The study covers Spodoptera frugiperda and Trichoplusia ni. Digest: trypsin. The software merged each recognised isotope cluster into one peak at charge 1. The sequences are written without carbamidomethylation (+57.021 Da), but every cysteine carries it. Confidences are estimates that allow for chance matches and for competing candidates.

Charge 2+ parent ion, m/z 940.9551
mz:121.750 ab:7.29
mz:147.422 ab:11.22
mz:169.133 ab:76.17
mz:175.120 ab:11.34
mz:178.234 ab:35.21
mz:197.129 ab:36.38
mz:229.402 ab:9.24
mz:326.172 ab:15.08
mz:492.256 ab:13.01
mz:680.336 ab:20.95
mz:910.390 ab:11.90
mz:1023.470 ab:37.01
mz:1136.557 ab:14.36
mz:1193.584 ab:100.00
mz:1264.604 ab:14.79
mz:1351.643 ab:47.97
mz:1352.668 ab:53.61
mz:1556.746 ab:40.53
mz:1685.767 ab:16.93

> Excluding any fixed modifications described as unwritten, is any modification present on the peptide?
No, none.

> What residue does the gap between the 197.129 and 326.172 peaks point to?
The gap equals 129.043 and corresponds to glutamate (E), which has a residue mass of 129.043.

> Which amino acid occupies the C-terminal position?
The residue is arginine (R).

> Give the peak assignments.
175.120 = y1, 680.336 = y5, 910.390 = y7, 1023.470 = y8, 1136.557 = y9, 1193.584 = y10, 1264.604 = y11, 1351.643 = y12, 197.129 = b2, 326.172 = b3, 169.133 = a2

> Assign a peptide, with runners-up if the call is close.
PVEGFSAGLIDDNDIYR
Probability: 99%
Other possibilities: none close

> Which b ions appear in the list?
b2 and b3.